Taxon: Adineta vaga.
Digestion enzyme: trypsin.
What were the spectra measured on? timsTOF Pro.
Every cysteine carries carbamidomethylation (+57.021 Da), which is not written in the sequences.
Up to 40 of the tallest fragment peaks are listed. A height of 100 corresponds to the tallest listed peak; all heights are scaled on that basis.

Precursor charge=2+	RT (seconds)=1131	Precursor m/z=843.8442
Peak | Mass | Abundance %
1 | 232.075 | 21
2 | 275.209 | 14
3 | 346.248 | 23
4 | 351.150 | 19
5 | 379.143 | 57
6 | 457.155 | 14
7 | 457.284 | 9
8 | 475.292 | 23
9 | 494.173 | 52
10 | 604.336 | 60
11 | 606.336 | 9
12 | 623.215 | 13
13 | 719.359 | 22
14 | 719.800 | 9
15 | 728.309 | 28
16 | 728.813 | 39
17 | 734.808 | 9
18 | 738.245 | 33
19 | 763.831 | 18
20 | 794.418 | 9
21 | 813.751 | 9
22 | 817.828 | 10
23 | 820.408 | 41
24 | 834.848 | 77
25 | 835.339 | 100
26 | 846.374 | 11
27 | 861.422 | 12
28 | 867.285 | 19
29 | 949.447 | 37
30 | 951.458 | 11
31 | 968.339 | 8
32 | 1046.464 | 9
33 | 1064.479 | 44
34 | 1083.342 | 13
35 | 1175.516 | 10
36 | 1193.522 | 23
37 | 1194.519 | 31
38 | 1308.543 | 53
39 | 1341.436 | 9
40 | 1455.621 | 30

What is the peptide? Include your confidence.
CAFDEDETDEQ(deam)AKK (0.99)

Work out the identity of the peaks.
835.339 precursor-NH3²⁺, 834.848 precursor-H2O²⁺, 604.336 y5, 379.143 b3, 1308.543 y11, 494.173 b4, 1064.479 y9, 820.408 y7, 728.813 y12²⁺ M+1, 949.447 y8, 738.245 b6, 1194.519 y10 M+1, 1455.621 y12, 728.309 y12²⁺, 1193.522 y10, 346.248 y3, 475.292 y4, 719.359 y6, 232.075 b2, 351.150 a3, 867.285 b7, 763.831 y13²⁺, 275.209 y2, 623.215 b5, 1083.342 b9, 1175.516 y10-H2O, 1046.464 y9-H2O, 719.800 y12-NH3²⁺, 1341.436 b11, 968.339 b8

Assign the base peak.
At m/z 835.339: precursor-NH3²⁺, corresponding to the whole peptide after loss of ammonia.

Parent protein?
Nucleosome assembly protein 1-like 1 (EDS130_LOCUS14280, A0A814G1V0, Adineta ricciae), residues 107 to 120 (not unique: other genes encoding it, 2).

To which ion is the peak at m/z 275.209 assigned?
It is y2 at m/z 275.209: the last 2 residues (KK), charge 1+.